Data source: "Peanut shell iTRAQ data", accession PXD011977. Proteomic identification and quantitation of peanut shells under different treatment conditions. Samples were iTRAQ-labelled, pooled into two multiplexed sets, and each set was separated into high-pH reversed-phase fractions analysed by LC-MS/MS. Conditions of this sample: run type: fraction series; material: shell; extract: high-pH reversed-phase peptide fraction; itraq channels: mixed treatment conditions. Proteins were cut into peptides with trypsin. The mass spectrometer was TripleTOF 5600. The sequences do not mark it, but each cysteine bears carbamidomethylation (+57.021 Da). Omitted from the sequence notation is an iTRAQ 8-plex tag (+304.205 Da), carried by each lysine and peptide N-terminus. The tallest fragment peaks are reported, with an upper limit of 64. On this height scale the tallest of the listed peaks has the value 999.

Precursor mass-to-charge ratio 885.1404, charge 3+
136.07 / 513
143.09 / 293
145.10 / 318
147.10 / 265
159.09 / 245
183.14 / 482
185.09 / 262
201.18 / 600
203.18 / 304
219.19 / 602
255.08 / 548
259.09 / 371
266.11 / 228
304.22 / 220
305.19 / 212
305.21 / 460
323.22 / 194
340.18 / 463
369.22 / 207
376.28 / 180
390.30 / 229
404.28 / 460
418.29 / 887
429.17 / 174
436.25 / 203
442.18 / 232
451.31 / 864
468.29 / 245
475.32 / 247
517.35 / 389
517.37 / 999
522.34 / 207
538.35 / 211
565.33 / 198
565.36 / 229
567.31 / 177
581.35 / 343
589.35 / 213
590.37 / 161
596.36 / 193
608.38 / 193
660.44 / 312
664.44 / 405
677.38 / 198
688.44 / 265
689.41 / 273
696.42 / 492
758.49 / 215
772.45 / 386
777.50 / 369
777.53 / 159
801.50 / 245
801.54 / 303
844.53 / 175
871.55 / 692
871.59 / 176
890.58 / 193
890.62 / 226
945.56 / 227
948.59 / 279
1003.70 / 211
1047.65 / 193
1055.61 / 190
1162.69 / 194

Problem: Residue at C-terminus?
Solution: K, lysine.

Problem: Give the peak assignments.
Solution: 451.31: y1 +K, 772.45: y4 +SYA, 404.28: b1 +V, 475.32: b2 +A, 688.44: b4 +NV, 801.50: b5 +I, 948.59: b6 +F, 1047.65: b7 +V, 1162.69: b8 +D, 376.28: a1

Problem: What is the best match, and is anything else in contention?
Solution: VANVIFVDLPM(ox)GTGFSYAK (prob. 99%)

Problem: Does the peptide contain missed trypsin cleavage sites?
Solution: Missed sites: 0.